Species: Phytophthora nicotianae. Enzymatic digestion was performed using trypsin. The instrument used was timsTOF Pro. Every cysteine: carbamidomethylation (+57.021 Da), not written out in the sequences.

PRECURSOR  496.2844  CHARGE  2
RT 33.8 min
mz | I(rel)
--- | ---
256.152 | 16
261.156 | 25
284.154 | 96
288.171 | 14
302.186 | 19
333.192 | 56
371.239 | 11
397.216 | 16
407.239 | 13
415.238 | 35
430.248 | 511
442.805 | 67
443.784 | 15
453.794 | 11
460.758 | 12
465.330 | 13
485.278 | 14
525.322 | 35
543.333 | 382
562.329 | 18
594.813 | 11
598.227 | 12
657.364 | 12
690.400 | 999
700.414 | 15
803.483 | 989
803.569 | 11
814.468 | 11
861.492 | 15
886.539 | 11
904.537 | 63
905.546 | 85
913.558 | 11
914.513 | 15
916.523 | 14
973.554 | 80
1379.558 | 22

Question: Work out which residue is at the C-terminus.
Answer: K, that is, lysine.

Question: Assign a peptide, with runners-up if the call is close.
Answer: STLFLPWK
Certainty: secure

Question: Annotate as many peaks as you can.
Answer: y5 690.400; y6 803.483; y3 430.248; y4 543.333; y7 904.537; y2 333.192; y4-H2O 525.322; b5 562.329; y7-H2O 886.539

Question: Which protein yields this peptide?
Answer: NADH dehydrogenase [ubiquinone] 1 beta subcomplex subunit 7 (AM587_10011083, W2I6G9), residues 43 to 50.

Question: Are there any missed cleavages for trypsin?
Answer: The peptide contains none.